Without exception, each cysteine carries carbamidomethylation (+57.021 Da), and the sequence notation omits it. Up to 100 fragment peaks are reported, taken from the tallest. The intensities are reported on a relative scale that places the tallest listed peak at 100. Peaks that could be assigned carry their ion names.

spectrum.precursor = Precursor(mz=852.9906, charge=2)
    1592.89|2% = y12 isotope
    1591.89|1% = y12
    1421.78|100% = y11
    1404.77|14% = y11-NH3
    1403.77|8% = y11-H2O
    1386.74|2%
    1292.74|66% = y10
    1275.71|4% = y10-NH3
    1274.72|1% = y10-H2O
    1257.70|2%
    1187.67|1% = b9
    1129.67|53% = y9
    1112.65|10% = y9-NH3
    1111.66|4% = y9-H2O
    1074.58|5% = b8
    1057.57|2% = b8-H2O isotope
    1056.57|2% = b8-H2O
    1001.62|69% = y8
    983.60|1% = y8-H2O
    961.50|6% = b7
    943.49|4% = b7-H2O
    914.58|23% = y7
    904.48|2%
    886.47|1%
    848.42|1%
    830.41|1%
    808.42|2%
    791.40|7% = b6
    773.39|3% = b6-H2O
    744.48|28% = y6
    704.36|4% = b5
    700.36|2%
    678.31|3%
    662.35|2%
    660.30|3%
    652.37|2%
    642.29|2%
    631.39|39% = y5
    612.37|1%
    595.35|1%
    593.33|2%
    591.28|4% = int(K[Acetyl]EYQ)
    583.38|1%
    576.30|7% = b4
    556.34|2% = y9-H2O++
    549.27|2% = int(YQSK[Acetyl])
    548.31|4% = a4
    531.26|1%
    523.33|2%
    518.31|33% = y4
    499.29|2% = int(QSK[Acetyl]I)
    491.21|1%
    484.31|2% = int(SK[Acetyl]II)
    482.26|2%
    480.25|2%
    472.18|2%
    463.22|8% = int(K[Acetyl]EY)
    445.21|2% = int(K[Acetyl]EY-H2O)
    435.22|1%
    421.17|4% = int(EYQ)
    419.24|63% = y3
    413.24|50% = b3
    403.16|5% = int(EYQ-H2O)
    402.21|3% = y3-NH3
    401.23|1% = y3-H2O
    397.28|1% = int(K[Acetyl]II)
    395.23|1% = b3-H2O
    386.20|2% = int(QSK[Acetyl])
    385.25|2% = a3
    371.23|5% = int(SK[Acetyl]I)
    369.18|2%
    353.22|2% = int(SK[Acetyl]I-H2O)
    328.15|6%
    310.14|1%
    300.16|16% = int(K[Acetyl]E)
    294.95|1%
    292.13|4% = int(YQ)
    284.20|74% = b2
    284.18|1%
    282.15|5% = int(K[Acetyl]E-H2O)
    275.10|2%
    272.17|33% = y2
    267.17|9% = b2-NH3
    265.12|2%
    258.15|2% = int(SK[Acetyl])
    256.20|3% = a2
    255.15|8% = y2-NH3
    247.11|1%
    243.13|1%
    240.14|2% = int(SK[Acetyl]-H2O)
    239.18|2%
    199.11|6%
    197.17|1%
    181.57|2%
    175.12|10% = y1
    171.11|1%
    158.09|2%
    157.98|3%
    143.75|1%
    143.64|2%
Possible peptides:
- LK[Acetyl]EYQSK[Acetyl]IIVFPR - 90%
Chemical formula: C81H129N19O21
Monoisotopic mass: 1703.9610 Da
Matched intensity: 91%
Backbone bonds with an ion: 12 of 12
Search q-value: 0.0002
Observed mass: 1703.967 Da

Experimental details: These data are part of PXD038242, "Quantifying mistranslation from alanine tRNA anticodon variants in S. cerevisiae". The material is from Saccharomyces cerevisiae. Recorded for this sample: material: cells; medium: medium lacking leucine and uracil. The sample was digested using trypsin. Instrument: Orbitrap Eclipse; fragmentation: HCD.